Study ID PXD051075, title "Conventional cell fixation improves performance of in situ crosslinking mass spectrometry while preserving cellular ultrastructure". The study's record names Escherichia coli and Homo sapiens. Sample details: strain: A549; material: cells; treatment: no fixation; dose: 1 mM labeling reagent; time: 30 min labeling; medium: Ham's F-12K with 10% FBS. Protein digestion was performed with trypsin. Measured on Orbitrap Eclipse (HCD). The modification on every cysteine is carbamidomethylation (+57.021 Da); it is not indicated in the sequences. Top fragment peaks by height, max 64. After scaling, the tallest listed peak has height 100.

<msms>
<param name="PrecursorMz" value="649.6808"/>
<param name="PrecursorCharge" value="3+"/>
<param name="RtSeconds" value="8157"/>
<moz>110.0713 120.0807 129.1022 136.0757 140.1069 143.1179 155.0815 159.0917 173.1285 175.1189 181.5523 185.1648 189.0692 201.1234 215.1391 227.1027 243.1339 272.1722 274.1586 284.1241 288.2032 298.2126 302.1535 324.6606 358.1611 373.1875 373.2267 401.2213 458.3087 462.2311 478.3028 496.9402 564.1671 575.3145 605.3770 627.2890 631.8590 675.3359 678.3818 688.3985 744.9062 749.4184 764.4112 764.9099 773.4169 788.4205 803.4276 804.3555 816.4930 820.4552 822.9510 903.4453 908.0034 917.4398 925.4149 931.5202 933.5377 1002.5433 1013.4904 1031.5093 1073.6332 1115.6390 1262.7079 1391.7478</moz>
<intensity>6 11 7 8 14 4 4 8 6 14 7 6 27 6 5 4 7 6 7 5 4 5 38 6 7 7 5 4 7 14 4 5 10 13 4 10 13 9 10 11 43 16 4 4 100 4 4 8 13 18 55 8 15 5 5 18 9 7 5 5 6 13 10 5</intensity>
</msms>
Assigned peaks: 478.3028 is y3 +K[Propionyl]FK, 678.3818 is y5 +AE, 749.4184 is y6 +A, 820.4552 is y7 +A, 933.5377 is y8 +L, 243.1339 is b2 +IE, 358.1611 is b3 +D, 129.1022 is y1-H2O, 803.4276 is y7-NH3, 215.1391 is a2, 120.0807 is immonium F
Proposed peptide: IEDLSQEAQLAAAEK[Propionyl]FK [25%]; alternatively IEDLSQEAQLAAAEKFK[Propionyl] [15%]
These differ only in where the modification sits.
Observed mass: 1946.021 Da